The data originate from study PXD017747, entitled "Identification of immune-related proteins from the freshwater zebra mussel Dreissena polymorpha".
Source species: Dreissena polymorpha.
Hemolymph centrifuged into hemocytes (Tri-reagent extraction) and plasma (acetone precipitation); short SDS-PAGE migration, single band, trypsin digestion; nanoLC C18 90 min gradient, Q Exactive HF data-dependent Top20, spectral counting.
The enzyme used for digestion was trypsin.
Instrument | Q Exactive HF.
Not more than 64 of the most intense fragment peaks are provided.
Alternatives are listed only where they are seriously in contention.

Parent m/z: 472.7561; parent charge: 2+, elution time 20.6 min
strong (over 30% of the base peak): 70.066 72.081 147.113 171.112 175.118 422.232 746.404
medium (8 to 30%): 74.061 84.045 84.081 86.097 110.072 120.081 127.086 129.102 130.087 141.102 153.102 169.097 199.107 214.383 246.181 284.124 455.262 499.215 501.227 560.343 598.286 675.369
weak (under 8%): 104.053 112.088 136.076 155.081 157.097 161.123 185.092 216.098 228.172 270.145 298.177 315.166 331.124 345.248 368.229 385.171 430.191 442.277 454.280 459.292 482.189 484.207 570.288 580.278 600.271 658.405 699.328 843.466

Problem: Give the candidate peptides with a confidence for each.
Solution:
1. TPAGKLDDK | 95%

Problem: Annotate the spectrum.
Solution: 147.113 is y1, 675.369 is y6, 746.404 is y7, 422.232 is y8++, 199.107 is b2, 270.145 is b3, 455.262 is b5, 129.102 is y1-H2O, 130.087 is y1-NH3, 74.061 is a1, 171.112 is a2, 141.102 is internal PA-CO, 169.097 is internal PA, 70.066 is imm. P, 84.081 is imm. K-NH3, 86.097 is imm. L/I

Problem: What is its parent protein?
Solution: Succinate dehydrogenase assembly factor 4, mitochondrial (DPMN_048233, A0A9D4D9K6), residues 46 to 54.

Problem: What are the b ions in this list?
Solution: b2, b3 and b5.

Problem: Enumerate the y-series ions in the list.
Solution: y1, y6, y7 and y8.

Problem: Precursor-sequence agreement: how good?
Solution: The theoretical m/z is 472.7560, which gives an error of +0.2 ppm.